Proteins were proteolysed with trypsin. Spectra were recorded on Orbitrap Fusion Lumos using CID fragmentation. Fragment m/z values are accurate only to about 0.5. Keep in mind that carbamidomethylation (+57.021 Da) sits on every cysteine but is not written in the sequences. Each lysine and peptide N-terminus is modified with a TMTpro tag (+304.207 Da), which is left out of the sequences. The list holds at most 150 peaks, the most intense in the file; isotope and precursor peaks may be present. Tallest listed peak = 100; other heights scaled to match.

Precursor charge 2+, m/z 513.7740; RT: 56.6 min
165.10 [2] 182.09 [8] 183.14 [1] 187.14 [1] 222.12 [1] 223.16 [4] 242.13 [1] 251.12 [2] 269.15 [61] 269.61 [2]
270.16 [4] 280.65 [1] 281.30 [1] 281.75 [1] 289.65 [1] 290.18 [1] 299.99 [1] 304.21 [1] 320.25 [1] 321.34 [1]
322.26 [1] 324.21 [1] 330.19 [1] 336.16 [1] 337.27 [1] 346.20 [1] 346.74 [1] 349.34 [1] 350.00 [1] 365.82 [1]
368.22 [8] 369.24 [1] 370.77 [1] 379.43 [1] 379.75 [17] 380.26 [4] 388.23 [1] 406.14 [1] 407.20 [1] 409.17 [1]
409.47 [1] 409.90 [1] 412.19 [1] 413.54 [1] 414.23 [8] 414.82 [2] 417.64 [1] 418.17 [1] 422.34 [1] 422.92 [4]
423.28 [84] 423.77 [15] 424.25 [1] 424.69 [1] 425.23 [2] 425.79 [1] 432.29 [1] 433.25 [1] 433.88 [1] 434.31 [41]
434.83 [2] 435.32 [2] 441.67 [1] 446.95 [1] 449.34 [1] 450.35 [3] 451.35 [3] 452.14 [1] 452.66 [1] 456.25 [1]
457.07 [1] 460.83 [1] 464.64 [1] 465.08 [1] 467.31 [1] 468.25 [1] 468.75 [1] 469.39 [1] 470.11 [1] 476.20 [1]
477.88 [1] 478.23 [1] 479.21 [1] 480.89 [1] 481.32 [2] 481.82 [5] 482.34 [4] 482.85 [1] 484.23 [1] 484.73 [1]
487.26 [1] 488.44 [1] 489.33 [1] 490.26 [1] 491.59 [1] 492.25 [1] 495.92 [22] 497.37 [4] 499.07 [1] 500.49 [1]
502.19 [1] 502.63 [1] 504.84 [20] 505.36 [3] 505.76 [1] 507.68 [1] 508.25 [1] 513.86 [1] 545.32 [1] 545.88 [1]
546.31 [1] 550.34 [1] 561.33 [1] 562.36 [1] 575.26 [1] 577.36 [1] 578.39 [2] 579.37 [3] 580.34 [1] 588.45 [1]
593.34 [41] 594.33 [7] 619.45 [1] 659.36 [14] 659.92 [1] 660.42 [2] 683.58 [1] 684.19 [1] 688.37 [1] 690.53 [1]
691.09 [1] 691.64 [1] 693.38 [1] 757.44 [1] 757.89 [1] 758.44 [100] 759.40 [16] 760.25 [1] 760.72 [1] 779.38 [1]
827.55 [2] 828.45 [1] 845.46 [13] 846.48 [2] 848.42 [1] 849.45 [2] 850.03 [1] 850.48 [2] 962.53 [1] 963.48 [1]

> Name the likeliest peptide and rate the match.
EPGAVSY
Reliability: very high, 99%

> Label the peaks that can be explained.
758.44 b5 | 269.15 y2 | 593.34 y6 | 434.31 b1 | 504.84 parent-H2O 2+ | 759.40 b5 M+1 | 659.36 b4 | 845.46 b6 | 182.09 y1 | 368.22 y3 | 594.33 y6 M+1 | 846.48 b6 M+1 | 369.24 y3 M+1

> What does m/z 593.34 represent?
It is y6 at m/z 593.34: the last 6 residues (PGAVSY), charge 1+.